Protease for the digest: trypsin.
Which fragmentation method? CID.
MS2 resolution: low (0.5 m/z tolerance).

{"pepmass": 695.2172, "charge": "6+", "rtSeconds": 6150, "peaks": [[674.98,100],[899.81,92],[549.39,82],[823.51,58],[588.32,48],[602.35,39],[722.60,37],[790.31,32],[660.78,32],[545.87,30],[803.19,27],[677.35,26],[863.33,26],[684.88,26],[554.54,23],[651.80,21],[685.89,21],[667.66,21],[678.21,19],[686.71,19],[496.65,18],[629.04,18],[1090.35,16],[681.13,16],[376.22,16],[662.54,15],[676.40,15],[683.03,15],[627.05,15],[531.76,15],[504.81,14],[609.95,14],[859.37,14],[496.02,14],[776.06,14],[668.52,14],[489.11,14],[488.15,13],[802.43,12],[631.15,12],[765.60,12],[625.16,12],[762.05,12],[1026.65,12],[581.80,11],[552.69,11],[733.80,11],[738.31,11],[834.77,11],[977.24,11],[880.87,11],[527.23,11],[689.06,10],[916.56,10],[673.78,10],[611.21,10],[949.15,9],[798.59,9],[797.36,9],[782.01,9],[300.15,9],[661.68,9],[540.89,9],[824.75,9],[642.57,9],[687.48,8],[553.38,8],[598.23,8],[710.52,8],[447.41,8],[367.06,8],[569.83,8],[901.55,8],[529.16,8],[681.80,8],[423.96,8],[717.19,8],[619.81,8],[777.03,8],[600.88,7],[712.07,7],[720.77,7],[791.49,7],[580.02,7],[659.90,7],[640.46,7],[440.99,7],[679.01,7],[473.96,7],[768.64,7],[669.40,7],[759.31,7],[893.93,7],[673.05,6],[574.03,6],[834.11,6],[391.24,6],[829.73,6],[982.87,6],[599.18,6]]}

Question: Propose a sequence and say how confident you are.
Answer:
  [TMT6plex]-LTRPGSSYFNLNPFEVLQIDPEVTDEEIK[TMT6plex]K[TMT6plex] 99%

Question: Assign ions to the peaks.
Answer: {"376.22": "y1", "423.96": "y3++", "619.81": "b9++", "660.78": "y7++", "710.52": "y8++", "790.31": "b12++", "823.51": "b6-H2O or y10++", "977.24": "b15++ or y21+++", "1026.65": "b16++"}